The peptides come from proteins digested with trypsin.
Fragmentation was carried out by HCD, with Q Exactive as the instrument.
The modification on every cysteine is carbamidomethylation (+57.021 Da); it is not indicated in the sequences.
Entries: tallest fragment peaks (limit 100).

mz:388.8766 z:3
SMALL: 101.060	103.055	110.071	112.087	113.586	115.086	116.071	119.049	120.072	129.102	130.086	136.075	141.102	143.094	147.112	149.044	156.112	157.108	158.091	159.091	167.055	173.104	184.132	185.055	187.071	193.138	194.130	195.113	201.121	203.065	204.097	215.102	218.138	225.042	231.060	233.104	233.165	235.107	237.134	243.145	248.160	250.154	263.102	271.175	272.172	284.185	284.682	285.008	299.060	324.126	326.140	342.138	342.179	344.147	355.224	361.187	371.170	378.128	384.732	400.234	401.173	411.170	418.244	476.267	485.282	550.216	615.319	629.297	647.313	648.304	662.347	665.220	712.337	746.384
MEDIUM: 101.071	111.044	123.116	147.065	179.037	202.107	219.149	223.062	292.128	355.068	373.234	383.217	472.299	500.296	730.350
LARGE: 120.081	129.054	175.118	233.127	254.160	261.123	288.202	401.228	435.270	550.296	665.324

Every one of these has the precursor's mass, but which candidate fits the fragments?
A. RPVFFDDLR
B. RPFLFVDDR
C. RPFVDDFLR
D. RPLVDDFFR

Option C. Matched b and y ion counts: 5 for A, 4 for B, 11 for C and 2 for D.

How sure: high
Identified fragments: y1 (175.118); y2 (288.202); y3 (435.270); y3++ (218.138); y4 (550.296); y5 (665.324); b2 (254.160); b3 (401.228); b4 (500.296); b5 (615.319); b6 (730.350); y1-H2O (157.108); y1-NH3 (158.091); y2-NH3 (271.175); y3-NH3 (418.244); y5-H2O (647.313); y6-H2O (746.384); b2-NH3 (237.134); b3-H2O (383.217); b6-H2O (712.337); a3 (373.234); a4 (472.299); internal-DD-CO (203.065); internal-VD (215.102); internal-DD (231.060); internal-DF-CO (235.107); internal-DF (263.102); internal-DDF (378.128); imm R-NH3 (112.087); imm F (120.081)